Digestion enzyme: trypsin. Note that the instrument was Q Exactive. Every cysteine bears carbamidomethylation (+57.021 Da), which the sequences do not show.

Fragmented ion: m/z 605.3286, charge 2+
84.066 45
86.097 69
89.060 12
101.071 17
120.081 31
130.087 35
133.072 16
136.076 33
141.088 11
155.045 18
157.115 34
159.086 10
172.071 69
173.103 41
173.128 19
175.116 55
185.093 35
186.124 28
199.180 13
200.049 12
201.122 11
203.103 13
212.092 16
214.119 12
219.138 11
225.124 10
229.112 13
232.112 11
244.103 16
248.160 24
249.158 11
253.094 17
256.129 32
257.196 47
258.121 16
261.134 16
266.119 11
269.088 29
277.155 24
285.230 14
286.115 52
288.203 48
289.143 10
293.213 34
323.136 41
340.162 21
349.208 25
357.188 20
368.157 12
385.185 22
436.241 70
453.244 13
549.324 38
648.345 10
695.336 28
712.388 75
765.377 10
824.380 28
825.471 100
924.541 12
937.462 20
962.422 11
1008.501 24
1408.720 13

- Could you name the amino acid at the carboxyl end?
  K = lysine.

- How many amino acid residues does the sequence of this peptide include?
  Residues: 11.

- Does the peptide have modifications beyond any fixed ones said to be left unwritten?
  No, there is none to report.

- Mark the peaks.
  248.160 y2 +TK, 349.208 y3 +T, 436.241 y4 +S, 549.324 y5 +I, 712.388 y6 +Y, 825.471 y7 +L, 924.541 y8 +V, 172.071 b2 +GN, 286.115 b3 +N, 385.185 b4 +V, 130.087 y1-NH3, 155.045 b2-NH3, 269.088 b3-NH3, 368.157 b4-NH3, 258.121 a3, 357.188 a4, 173.128 internal-IS-CO, 185.093 internal-TT-H2O, 186.124 internal-NV-CO, 201.122 internal-IS, 203.103 internal-TT, 214.119 internal-NV, 249.158 internal-LY-CO, 277.155 internal-LY, 86.097 Imm-L/I, 136.076 Imm-Y

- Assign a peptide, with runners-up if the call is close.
  GNNVLYISTTK
Chance of being right: 0.99
Could also be: none

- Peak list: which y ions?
  y2, y3, y4, y5, y6, y7 and y8.

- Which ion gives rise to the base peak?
  You are looking at y7 at m/z 825.471, which corresponds to the last 7 residues (LYISTTK), charge 1+.

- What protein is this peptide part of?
  Sm domain-containing protein (LOC112295052, A9RMX0, Physcomitrium patens), residues 76 to 86 (shared; other genes: 1).